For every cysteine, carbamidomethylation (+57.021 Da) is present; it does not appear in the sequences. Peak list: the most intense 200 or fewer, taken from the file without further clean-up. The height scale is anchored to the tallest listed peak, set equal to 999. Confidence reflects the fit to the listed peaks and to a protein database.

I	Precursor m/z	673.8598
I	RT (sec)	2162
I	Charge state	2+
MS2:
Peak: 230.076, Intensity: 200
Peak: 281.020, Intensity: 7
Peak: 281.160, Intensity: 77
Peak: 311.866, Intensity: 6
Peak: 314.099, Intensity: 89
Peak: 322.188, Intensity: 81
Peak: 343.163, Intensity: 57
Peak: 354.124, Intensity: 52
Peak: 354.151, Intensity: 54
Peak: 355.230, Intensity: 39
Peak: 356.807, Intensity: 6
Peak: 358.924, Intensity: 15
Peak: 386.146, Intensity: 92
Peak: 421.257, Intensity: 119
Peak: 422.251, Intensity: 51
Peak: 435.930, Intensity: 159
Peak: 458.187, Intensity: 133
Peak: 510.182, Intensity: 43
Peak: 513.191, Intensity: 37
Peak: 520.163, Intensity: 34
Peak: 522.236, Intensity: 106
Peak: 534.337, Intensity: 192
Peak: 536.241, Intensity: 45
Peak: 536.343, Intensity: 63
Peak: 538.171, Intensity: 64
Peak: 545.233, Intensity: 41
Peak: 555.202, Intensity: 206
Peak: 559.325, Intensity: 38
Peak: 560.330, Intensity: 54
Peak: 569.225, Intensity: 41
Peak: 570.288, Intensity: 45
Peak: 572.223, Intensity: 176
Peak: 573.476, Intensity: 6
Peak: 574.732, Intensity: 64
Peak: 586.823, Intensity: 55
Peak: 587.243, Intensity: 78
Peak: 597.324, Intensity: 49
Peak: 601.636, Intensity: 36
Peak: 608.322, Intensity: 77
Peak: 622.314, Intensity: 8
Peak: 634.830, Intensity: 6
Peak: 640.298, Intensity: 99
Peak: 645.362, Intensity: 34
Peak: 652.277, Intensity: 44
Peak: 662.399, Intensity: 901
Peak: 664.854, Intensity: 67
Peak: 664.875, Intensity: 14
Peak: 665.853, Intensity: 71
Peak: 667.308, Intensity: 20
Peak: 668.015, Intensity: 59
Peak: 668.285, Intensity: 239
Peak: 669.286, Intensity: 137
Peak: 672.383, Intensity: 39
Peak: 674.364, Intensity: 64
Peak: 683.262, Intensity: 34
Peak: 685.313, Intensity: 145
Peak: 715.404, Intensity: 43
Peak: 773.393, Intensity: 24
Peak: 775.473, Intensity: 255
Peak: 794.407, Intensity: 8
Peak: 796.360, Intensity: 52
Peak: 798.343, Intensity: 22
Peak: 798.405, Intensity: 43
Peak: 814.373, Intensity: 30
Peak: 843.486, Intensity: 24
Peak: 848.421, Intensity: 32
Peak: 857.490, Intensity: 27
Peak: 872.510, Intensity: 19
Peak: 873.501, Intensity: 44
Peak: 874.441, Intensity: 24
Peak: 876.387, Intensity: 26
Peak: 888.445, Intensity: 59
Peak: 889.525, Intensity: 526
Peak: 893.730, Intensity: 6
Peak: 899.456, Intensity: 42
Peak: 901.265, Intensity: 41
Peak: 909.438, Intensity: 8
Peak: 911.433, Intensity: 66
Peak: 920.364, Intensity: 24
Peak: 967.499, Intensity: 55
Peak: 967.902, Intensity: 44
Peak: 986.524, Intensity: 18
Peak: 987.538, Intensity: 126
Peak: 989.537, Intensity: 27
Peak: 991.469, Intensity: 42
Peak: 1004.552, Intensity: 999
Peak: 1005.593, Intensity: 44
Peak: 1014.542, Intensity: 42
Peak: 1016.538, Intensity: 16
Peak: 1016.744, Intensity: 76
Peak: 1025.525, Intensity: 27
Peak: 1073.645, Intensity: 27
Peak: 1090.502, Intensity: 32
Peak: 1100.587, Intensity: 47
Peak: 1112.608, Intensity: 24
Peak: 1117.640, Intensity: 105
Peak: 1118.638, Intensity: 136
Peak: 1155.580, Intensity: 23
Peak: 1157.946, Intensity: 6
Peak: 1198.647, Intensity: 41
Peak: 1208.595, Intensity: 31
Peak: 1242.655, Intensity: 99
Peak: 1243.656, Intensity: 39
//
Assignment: DNIDNIQIVFR
Est. probability: 99%
Also possible: nothing close
Precursor error: +4.5 ppm; Intensity explained: 60%; Measured neutral mass: 1345.705 Da; Order taken from the database: D1-N2, F10-R11
Fragment annotation: 230.076 b2 | 322.188 y2 | 343.163 b3 | 421.257 y3 | 458.187 b4 | 534.337 y4 | 555.202 b5-NH3 | 559.325 y9^2 | 572.223 b5 | 645.362 y5-NH3 | 662.399 y5 | 664.854 parent-H2O^2 | 667.308 b6-H2O | 668.285 b6-NH3 | 669.286 b6-NH3 isotope | 685.313 b6 | 775.473 y6 | 796.360 b7-NH3 | 872.510 y7-NH3 | 889.525 y7 | 909.438 b8-NH3 | 986.524 y8-H2O | 987.538 y8-NH3 | 1004.552 y8 | 1025.525 b9 | 1117.640 y9 | 1118.638 y9 isotope | 1155.580 b10-NH3

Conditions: In terms of species, the sample is from Nicotiana benthamiana. Recorded for this sample: material: leaf; treatment: TurboID-EYFP-p14 (bait); extract: streptavidin enrichment of biotinylated proteins; dose: 200 µM biotin; time: 40 h post-infiltration plus 6 h biotin; method: timsTOF Pro 2, DDA. The proteins underwent trypsin digestion.